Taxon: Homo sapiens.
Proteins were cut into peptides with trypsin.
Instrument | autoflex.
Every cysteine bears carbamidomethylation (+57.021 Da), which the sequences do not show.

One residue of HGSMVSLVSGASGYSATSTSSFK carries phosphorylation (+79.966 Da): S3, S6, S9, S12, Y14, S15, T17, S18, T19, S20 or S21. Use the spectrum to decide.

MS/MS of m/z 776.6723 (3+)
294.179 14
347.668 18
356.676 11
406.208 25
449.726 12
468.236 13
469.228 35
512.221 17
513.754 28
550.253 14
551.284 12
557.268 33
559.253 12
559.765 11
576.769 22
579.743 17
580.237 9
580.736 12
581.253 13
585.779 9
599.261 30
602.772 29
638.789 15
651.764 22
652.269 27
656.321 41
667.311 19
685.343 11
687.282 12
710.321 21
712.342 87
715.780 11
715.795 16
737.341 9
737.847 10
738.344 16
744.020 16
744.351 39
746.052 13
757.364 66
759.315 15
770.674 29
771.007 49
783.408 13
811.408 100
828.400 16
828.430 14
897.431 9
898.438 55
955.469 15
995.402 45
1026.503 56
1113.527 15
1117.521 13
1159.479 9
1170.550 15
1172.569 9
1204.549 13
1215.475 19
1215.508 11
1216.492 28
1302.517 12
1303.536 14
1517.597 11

The site is S15: HGSMVSLVSGASGYS[Phospho]ATSTSSFK. There is a fit between b14^2 at 667.311 and y9 at 995.402 and S15, and none between b14^2 at 667.311 and y9 at 995.402 and Y14. Localization to S15 is in line with y7 at 757.364 and y8 at 828.400; localization to T17 is not. S15 accounts for b12^2 at 557.268, b14^2 at 667.311 and y9 at 995.402, which S12 cannot do.

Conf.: 99%
Peak labels:
m/z 294.179: y2
m/z 468.236: y4
m/z 656.321: y6
m/z 757.364: y7
m/z 828.400: y8
m/z 995.402: y9
m/z 579.743: y10^2
m/z 1215.508: y11
m/z 1302.517: y12
m/z 651.764: y12^2
m/z 687.282: y13^2
m/z 715.795: y14^2
m/z 1517.597: y15
m/z 759.315: y15^2
m/z 512.221: b5
m/z 599.261: b6
m/z 712.342: b7
m/z 356.676: b7^2
m/z 811.408: b8
m/z 406.208: b8^2
m/z 898.438: b9
m/z 449.726: b9^2
m/z 955.469: b10
m/z 1026.503: b11
m/z 513.754: b11^2
m/z 1113.527: b12
m/z 557.268: b12^2
m/z 1170.550: b13
m/z 585.779: b13^2
m/z 667.311: b14^2
m/z 551.284: y5-18
m/z 897.431: y9-98
m/z 1117.521: y11-98
m/z 559.253: y11-98^2
m/z 1204.549: y12-98
m/z 602.772: y12-98^2
m/z 710.321: y15-98^2
m/z 581.253: b6-18
m/z 347.668: b7-18^2
m/z 469.228: b10-18^2
m/z 576.769: b13-18^2
m/z 737.341: b16-98^2
m/z 744.020: parent-98^3
m/z 770.674: parent-18^3
m/z 771.007: parent-17^3
m/z 652.269: y12^2 M+1
m/z 737.847: b16-98^2 M+1
m/z 738.344: b16-98^2 M+2
m/z 744.351: parent-98^3 M+1